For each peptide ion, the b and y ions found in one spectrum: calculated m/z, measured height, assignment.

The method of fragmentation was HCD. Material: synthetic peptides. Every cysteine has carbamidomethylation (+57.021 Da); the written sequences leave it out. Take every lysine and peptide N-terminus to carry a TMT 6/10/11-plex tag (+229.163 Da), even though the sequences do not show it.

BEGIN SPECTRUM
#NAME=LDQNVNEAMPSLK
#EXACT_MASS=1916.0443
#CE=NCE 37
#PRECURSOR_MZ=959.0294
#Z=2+
ProductMz | I | label
----- | ----- | -----
343.254 | 500 | b1
376.276 | 770 | y1
458.281 | 690 | b2
489.360 | 310 | y2
576.392 | 60 | y3
586.340 | 170 | b3
673.445 | 1000 | y4
700.383 | 390 | b4
799.451 | 260 | b5
804.485 | 220 | y5
875.522 | 150 | y6
913.494 | 200 | b6
1004.565 | 80 | y7
1042.537 | 320 | b7
1113.574 | 380 | b8
1118.608 | 110 | y8
1217.676 | 50 | y9
1244.614 | 220 | b9
1331.719 | 30 | y10
1341.667 | 20 | b10
1428.699 | 30 | b11
1459.778 | 40 | y11
1574.805 | 20 | y12
END SPECTRUM

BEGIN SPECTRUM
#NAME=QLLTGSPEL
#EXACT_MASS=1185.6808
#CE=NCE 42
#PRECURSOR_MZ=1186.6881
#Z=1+
ProductMz | I | label
----- | ----- | -----
358.229 | 1000 | b1
471.313 | 470 | b2
584.397 | 170 | b3
685.445 | 60 | b4
742.466 | 40 | b5
END SPECTRUM

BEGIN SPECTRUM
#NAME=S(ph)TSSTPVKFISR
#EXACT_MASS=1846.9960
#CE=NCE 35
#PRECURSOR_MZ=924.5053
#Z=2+
ProductMz | I | label
----- | ----- | -----
175.119 | 1000 | y1
262.151 | 340 | y2
375.235 | 190 | y3
397.169 | 330 | b1
522.303 | 360 | y4
538.345 | 320 | y7^2
585.248 | 100 | b3
632.385 | 120 | y9^2
675.901 | 110 | y10^2
726.425 | 470 | y11^2
879.561 | 210 | y5
978.630 | 160 | y6
1075.682 | 970 | y7
1176.730 | 280 | y8
1263.762 | 270 | y9
1350.794 | 400 | y10
1451.842 | 250 | y11
END SPECTRUM

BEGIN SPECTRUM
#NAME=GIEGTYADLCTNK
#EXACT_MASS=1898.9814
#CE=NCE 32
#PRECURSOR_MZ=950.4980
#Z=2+
ProductMz | I | label
----- | ----- | -----
287.192 | 270 | b1
376.276 | 380 | y1
400.276 | 390 | b2
490.319 | 290 | y2
529.318 | 640 | b3
586.340 | 170 | b4
591.366 | 290 | y3
687.387 | 270 | b5
751.397 | 330 | y4
850.451 | 280 | b6
864.481 | 810 | y5
921.488 | 250 | b7
979.508 | 280 | y6
1036.515 | 1000 | b8
1050.545 | 280 | y7
1149.599 | 210 | b9
1213.608 | 210 | y8
1309.630 | 160 | b10
1314.656 | 100 | y9
1371.678 | 370 | y10
1410.677 | 80 | b11
1500.720 | 250 | y11
1524.720 | 110 | b12
1613.804 | 60 | y12
END SPECTRUM

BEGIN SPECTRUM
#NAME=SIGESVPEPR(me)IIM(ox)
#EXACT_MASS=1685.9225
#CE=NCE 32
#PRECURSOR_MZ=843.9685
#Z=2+
ProductMz | I | label
----- | ----- | -----
166.053 | 50 | y1
279.137 | 70 | y2
317.202 | 300 | b1
392.221 | 20 | y3
430.286 | 250 | b2
487.308 | 90 | b3
616.350 | 280 | b4
648.361 | 110 | b10^2
659.391 | 910 | y5
703.382 | 300 | b5
704.904 | 100 | b11^2
761.446 | 410 | b12^2
802.451 | 790 | b6
885.486 | 310 | y7
899.504 | 30 | b7
984.555 | 40 | y8
1028.546 | 1000 | b8
1071.587 | 100 | y9
1257.651 | 100 | y11
1370.735 | 50 | y12
END SPECTRUM

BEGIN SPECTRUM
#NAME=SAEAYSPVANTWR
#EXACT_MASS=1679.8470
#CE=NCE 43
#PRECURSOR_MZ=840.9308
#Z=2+
ProductMz | I | label
----- | ----- | -----
175.119 | 670 | y1
317.202 | 630 | b1
361.198 | 260 | y2
388.239 | 410 | b2
462.246 | 100 | y3
517.282 | 1000 | b3
576.289 | 80 | y4
588.319 | 870 | b4
647.326 | 80 | y5
746.394 | 20 | y6
751.382 | 460 | b5
838.414 | 470 | b6
843.447 | 180 | y7
930.479 | 80 | y8
935.467 | 30 | b7
1034.536 | 60 | b8
1093.542 | 60 | y9
1105.573 | 30 | b9
1164.580 | 120 | y10
1219.616 | 20 | b10
1293.622 | 30 | y11
1364.659 | 60 | y12
1506.743 | 20 | b12
END SPECTRUM

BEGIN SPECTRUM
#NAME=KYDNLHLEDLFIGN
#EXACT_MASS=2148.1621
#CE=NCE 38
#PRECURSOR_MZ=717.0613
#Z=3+
ProductMz | I | label
----- | ----- | -----
133.061 | 182 | y1
190.082 | 159 | y2
303.166 | 45 | y3
433.263 | 159 | b3^2
490.284 | 205 | b4^2
546.826 | 659 | b5^2
587.428 | 23 | b1
615.356 | 819 | b6^2
671.898 | 182 | b7^2
736.419 | 159 | b8^2
793.933 | 1000 | b9^2
850.475 | 114 | b10^2
865.518 | 68 | b3
979.561 | 45 | b4
1092.645 | 91 | b5
END SPECTRUM

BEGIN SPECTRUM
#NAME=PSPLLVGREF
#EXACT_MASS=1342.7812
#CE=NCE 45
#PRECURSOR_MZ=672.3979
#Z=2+
ProductMz | I | label
----- | ----- | -----
166.086 | 170 | y1
304.164 | 50 | y5^2
327.223 | 20 | b1
414.255 | 610 | b2
451.230 | 60 | y3
508.251 | 160 | y4
511.308 | 40 | b3
525.337 | 50 | b8^2
607.320 | 70 | y5
624.392 | 1000 | b4
720.404 | 90 | y6
737.476 | 570 | b5
833.488 | 50 | y7
836.544 | 90 | b6
893.566 | 50 | b7
930.541 | 140 | y8
1017.573 | 50 | y9
END SPECTRUM

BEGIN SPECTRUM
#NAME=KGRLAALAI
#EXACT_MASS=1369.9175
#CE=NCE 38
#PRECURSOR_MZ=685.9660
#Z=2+
ProductMz | I | label
----- | ----- | -----
132.102 | 101 | y1
203.139 | 188 | y2
457.321 | 72 | b4^2
492.840 | 188 | b5^2
528.358 | 638 | b6^2
584.900 | 1000 | b7^2
587.428 | 145 | b1
620.419 | 957 | b8^2
644.450 | 72 | b2
784.504 | 130 | y8
1168.793 | 58 | b7
END SPECTRUM

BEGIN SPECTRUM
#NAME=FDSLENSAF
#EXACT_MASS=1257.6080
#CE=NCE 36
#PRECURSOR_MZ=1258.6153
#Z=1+
ProductMz | I | label
----- | ----- | -----
377.239 | 190 | b1
492.266 | 1000 | b2
579.298 | 740 | b3
692.382 | 340 | b4
821.424 | 490 | b5
935.467 | 350 | b6
1022.499 | 160 | b7
1093.536 | 40 | b8
END SPECTRUM

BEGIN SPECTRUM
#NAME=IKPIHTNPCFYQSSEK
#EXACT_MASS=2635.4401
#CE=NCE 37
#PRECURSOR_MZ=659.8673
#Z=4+
ProductMz | I | label
----- | ----- | -----
343.254 | 80 | b1
349.908 | 90 | b5^3
350.760 | 70 | b2^2
376.276 | 590 | y1
383.590 | 70 | b6^3
421.604 | 550 | b7^3
453.955 | 210 | b8^3
455.828 | 290 | b4^2
505.318 | 320 | y2
507.299 | 200 | b9^3
524.358 | 430 | b5^2
556.322 | 50 | b10^3
574.881 | 240 | b6^2
592.350 | 460 | y3
631.903 | 1000 | b7^2
653.362 | 50 | b12^3
679.382 | 820 | y4
682.373 | 20 | b13^3
700.512 | 120 | b2
760.445 | 200 | b9^2
807.441 | 300 | y5
833.979 | 100 | b10^2
915.510 | 50 | b11^2
970.504 | 160 | y6
1047.708 | 30 | b5
1117.573 | 90 | y7
1262.798 | 50 | b7
END SPECTRUM

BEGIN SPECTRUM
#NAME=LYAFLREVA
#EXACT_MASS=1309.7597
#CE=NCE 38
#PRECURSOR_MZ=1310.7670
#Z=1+
ProductMz | I | label
----- | ----- | -----
343.254 | 690 | b1
474.267 | 90 | y4
506.318 | 840 | b2
577.355 | 1000 | b3
587.351 | 80 | y5
724.423 | 840 | b4
734.420 | 60 | y6
805.457 | 60 | y7
837.507 | 350 | b5
968.520 | 40 | y8
993.608 | 140 | b6
1122.651 | 120 | b7
1221.719 | 40 | b8
END SPECTRUM

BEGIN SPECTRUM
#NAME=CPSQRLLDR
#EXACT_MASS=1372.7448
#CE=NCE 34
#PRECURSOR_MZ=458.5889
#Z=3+
ProductMz | I | label
----- | ----- | -----
175.119 | 820 | y1
290.146 | 50 | y2
390.201 | 320 | b1
400.741 | 20 | y6^2
403.230 | 130 | y3
429.726 | 150 | b5^2
444.257 | 30 | y7^2
486.268 | 80 | b6^2
492.783 | 140 | y8^2
516.314 | 170 | y4
542.810 | 130 | b7^2
574.286 | 100 | b3
600.324 | 1000 | b8^2
702.344 | 40 | b4
END SPECTRUM